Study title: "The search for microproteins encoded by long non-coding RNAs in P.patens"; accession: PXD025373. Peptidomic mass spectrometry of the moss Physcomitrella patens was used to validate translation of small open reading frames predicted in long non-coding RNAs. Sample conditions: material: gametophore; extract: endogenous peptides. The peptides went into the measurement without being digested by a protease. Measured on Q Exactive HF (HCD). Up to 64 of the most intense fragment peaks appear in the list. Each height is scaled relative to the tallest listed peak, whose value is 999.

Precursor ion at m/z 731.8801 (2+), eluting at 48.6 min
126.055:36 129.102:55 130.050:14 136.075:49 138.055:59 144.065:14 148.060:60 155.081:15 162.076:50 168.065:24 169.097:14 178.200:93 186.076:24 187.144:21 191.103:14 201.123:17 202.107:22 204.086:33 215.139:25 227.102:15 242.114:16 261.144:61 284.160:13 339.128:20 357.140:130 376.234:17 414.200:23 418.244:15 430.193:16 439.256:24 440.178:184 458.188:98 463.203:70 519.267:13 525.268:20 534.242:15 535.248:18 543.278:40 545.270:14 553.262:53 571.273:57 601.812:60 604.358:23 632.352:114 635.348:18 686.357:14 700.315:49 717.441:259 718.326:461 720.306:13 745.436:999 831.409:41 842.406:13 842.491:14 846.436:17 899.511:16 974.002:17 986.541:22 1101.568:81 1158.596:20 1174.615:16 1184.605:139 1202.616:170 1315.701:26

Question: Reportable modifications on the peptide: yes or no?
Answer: No modifications to list.

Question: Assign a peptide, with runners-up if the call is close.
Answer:
* ARGAYLIPGSDTIE - near certain, 99%

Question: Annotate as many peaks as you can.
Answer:
- 745.436: b7+
- 718.326: y7+
- 717.441: a7+
- 1202.616: b12+
- 1184.605: b12-H2O+
- 357.140: internal PGSD
- 632.352: b6+
- 458.188: internal PGSDT
- 1101.568: b11+
- 261.144: y2+
- 601.812: b12++
- 148.060: y1+
- 571.273: internal PGSDTI
- 136.075: immonium Y
- 700.315: y7-H2O+
- 831.409: y8+
- 1315.701: b13+
- 215.139: internal TI
- 604.358: a6+
- 986.541: b10+
- 187.144: internal TI-CO
- 899.511: b9+
- 242.114: internal PGS
- 1174.615: a12+
- 155.081: internal PG
- 130.050: y1-H2O+
- 842.491: b8+
- 519.267: b5+

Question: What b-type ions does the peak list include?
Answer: b5, b6, b7, b8, b9, b10, b11, b12 and b13.